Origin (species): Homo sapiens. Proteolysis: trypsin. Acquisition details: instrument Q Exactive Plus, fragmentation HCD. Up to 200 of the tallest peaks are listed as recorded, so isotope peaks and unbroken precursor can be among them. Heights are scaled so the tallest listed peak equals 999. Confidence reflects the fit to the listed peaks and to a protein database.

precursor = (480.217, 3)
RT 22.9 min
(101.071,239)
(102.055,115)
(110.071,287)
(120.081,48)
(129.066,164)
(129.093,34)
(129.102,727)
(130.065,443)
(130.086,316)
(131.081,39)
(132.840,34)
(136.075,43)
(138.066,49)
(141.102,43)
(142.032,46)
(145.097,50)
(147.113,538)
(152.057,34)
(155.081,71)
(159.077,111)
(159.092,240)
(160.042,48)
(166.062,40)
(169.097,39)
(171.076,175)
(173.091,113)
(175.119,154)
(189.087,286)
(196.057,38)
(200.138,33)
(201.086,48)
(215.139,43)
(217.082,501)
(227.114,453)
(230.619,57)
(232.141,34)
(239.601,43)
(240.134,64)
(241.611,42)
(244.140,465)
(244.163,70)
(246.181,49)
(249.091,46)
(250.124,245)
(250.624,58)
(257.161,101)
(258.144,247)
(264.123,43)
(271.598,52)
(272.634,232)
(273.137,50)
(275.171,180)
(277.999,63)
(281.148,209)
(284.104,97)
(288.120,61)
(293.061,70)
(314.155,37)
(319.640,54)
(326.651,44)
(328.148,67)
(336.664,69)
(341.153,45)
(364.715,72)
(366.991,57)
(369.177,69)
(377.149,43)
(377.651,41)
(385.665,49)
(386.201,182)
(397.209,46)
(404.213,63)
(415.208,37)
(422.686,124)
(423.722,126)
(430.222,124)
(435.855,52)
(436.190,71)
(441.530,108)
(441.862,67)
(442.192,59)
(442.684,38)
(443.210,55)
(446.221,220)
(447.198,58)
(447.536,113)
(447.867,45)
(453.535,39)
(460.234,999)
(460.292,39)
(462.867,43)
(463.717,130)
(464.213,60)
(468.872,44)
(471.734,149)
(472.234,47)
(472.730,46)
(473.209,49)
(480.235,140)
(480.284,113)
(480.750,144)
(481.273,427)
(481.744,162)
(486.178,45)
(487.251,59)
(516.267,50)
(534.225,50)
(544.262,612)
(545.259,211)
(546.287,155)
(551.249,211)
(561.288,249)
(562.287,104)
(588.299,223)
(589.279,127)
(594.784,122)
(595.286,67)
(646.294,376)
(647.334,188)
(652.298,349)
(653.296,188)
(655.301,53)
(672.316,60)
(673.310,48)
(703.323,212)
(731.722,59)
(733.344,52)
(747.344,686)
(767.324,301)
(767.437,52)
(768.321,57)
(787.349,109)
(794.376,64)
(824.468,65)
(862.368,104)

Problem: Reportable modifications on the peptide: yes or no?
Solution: Yes. To be listed: oxidation on M8.

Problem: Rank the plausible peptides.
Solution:
1) SRWNQDTM[Oxidation]EQK (prob. 99%)

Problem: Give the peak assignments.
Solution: 101.071 = Q immonium; 102.055 = E immonium; 129.102 = y1-H2O; 130.086 = y1-NH3; 147.113 = y1; 159.092 = W immonium; 227.114 = b2-NH3; 244.140 = b2; 257.161 = y2-H2O; 258.144 = y2-NH3; 264.123 = b4-NH3^2+; 272.634 = b4^2+; 273.137 = b4^2+ isotope; 275.171 = y2; 326.651 = y5^2+; 328.148 = b5-NH3^2+; 336.664 = b5^2+; 385.665 = b6-NH3^2+; 386.201 = y3-H2O; 404.213 = y3; 430.222 = b3; 436.190 = b7-NH3^2+; 487.251 = y4-CH4SO; 516.267 = a4; 534.225 = y4-NH3; 544.262 = b4; 551.249 = y4; 588.299 = y5-CH4SO; 652.298 = y5; 653.296 = y5 isotope; 672.316 = b5; 703.323 = y6-CH4SO; 767.324 = y6; 768.321 = y6 isotope; 787.349 = b6

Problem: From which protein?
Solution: Splicing factor 1 (SF1, Q15637), residues 20 to 30.

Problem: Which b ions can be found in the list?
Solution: b2, b3, b4, b5 and b6.

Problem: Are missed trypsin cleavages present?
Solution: 1 missed, following R2.